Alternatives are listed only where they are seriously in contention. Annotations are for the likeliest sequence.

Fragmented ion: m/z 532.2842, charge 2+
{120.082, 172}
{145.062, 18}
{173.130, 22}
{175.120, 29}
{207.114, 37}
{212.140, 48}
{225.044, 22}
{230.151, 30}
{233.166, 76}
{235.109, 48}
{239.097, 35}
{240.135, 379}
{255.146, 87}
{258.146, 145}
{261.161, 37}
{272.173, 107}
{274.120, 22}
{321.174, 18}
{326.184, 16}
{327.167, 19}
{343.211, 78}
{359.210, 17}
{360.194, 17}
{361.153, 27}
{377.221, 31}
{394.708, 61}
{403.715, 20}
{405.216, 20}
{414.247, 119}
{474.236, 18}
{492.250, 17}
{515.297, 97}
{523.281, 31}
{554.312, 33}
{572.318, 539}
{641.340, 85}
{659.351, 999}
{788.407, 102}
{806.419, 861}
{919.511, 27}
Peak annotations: 175.120 (y1), 272.173 (y2), 343.211 (y3), 414.247 (y4), 515.297 (y5), 572.318 (y6), 659.351 (y7), 806.419 (y8), 403.715 (y8++), 919.511 (y9), 145.062 (b2), 258.146 (b3), 405.216 (b4), 492.250 (b5), 255.146 (y2-NH3), 326.184 (y3-NH3), 554.312 (y6-H2O), 641.340 (y7-H2O), 321.174 (y7-H2O++), 788.407 (y8-H2O), 394.708 (y8-H2O++), 240.135 (b3-H2O), 474.236 (b5-H2O), 230.151 (a3), 377.221 (a4), 523.281 (prec-H2O++), 207.114 (int FS-CO), 233.166 (int IF-CO), 235.109 (int FS), 261.161 (int IF), 120.082 (immonium F)
Likeliest peptide: GSIFSGTAAPR, probability 99%
Molecular formula: C46H74N14O15
Calculated mass: 1062.5458 Da
Explained intensity: 95%
Bond coverage: 9 of 10
Taxon: Homo sapiens
Precursor neutral mass: 1062.554 Da
Residues the ladder does not order: G1-S2

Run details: Sample source (organism): Homo sapiens. Acquired with HCD fragmentation.